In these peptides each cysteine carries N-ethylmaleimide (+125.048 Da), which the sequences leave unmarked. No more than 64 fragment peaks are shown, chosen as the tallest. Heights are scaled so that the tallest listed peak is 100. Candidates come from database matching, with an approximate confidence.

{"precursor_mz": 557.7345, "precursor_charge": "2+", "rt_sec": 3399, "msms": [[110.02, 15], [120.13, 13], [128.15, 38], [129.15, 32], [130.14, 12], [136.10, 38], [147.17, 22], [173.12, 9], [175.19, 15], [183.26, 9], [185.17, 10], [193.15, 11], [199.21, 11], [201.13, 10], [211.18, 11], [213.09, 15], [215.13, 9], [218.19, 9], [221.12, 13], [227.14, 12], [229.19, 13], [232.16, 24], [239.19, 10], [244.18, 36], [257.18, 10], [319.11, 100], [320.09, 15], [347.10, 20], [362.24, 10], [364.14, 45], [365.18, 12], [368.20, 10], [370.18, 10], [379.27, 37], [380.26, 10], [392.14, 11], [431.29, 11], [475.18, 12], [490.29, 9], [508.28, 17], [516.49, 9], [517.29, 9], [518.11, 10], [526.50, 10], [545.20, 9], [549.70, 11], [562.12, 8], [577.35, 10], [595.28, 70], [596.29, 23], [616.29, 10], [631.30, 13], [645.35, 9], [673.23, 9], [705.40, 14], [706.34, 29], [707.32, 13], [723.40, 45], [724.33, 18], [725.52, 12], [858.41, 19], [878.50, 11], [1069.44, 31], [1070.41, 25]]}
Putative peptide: CYQSEFGR (0.99)
Monoisotopic mass: 1113.4549 Da; Precursor error: -0.4 ppm; Explained intensity: 40%; Bonds covered: 6 of 7; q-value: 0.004; Source protein: Annexin A7 (ANXA7, P20073); Protein's organism: Homo sapiens; Observed mass: 1113.454 Da; Residues whose order the peaks leave open: C1-Y2
Labelled peaks:
120.13: imm. F
136.10: imm. Y
175.19: y1
201.13: a1
215.13: y2-NH3
232.16: y2
362.24: y3-NH3 or y6^2+
364.14: a2
379.27: y3
380.26: y3 13C
392.14: b2
490.29: y4-H2O
508.28: y4
577.35: y5-H2O
595.28: y5
596.29: y5 13C
705.40: y6-H2O
706.34: y6-NH3
707.32: y6-NH3 13C
723.40: y6
724.33: y6 13C

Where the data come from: The study covers Homo sapiens and Mus musculus. The study asks whether disrupting selenocysteine metabolism upstream of GPX4 drives oxidative cell death, measuring protein S-cysteinylation. PSTK-knockout human HT-1080 cells and Txnrd1-knockout mouse Pfa1 cells were treated with or without buthionine sulfoximine to deplete glutathione, in the presence of liproxstatin-1, and cysteinylated, NEM-capped and unmodified cysteines were quantified in the same run. Experimental condition: extract: in-gel tryptic digest. Cleavage enzyme: trypsin. These are HCD spectra acquired on Orbitrap Fusion Lumos. Low-resolution MS/MS; allow 0.5 m/z on fragment masses.